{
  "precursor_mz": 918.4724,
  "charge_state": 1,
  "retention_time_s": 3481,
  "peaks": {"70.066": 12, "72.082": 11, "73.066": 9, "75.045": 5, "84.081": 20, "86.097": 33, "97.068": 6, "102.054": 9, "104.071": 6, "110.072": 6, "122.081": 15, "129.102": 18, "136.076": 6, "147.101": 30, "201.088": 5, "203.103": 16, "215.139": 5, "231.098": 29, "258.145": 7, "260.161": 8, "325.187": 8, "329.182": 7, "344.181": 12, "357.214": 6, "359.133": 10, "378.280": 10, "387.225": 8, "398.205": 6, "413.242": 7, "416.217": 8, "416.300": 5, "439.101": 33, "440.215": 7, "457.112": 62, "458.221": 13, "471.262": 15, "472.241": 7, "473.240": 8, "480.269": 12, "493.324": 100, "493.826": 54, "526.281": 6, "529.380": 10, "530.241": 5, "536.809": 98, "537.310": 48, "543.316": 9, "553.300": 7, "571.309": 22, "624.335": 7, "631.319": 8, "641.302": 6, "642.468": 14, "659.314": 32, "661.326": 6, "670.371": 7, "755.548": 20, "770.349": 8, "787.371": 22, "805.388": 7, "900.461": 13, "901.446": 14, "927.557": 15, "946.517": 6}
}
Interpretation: KEASGWQL (almost certain, 99%)
Elemental formula: C41H63N11O13; Calculated mass: 917.4607 Da; Share of listed intensity explained: 21%; Bonds covered: 6 of 7; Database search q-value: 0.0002; Protein: SH3KBP1-binding protein 1 (SHKBP1, Q8TBC3); Protein positions: 220-227; Taxon: Homo sapiens; Precursor neutral mass: 917.465 Da; Order taken from the database: K1-E2
Ions assigned:
84.081: imm K-NH3
86.097: imm L/I
102.054: imm E
258.145: b2+
260.161: y2+
329.182: b3+
398.205: b4-H2O+
416.217: b4+
473.240: b5+
631.319: a6+
641.302: b6-H2O+
659.314: b6+
661.326: y6+
770.349: b7-NH3+
787.371: b7+
900.461: precursor-H2O+
901.446: precursor-NH3+

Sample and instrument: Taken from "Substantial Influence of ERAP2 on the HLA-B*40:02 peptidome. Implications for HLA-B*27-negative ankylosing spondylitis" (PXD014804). Sample from Homo sapiens. The peptides were measured without protease digestion. Spectra from Q Exactive, fragmentation method HCD.